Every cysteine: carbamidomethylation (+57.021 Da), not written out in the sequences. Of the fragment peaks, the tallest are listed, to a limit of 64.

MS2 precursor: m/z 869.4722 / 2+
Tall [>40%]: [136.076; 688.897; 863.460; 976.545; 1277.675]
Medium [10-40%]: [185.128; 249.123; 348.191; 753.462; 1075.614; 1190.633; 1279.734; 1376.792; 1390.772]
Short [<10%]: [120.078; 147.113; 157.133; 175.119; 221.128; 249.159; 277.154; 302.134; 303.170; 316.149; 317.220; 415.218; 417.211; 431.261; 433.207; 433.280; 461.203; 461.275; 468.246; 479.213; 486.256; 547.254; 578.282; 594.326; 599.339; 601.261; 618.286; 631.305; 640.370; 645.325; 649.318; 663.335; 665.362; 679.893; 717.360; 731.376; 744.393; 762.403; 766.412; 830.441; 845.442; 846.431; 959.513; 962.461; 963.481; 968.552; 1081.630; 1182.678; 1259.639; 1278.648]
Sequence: ALYLSDVLPTAYNAVK
Estimated confidence: 99%
Molecular formula: C81H128N18O24; Calculated mass: 1736.9349 Da; Mass error: -2.9 ppm; Backbone bonds with an ion: 13 of 15; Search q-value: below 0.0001; From protein: Alcohol dehydrogenase-like N-terminal domain-containing protein (SMACR_05859, A0A8S8ZFX1); Protein's organism: Sordaria macrospora; Order not shown by the fragments: A1-L2, A14-V15
Fragment assignments: 147.113 y1; 317.220 y3; 431.261 y4; 594.326 y5; 665.362 y6; 766.412 y7; 863.460 y8; 976.545 y9; 1075.614 y10; 1190.633 y11; 1277.675 y12; 185.128 b2; 348.191 b3; 461.275 b4; 663.335 b6; 762.403 b7; 846.431 y8-NH3; 959.513 y9-NH3; 645.325 b6-H2O; 744.393 b7-H2O; 157.133 a2; 433.280 a4; 249.159 int LY-CO; 277.154 int LY; 302.134 int SDV; 316.149 int LSD; 415.218 int LSDV; 433.207 int PTAY; 479.213 int YLSD; 547.254 int PTAYN; 618.286 int PTAYNA; 136.076 immonium Y
Likely interfering peptide: TFLPPTLSQPSPALLR, charge 2, m/z 869.50; its peaks: 175.119 y1; 249.123 b2; 753.462 y7; 968.552 y9; 1081.630 y10; 1182.678 y11; 1279.734 y12; 1376.792 y13

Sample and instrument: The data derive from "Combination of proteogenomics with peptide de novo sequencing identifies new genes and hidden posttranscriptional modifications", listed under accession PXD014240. The origin of the sample is Sordaria macrospora. enzyme=trypsin.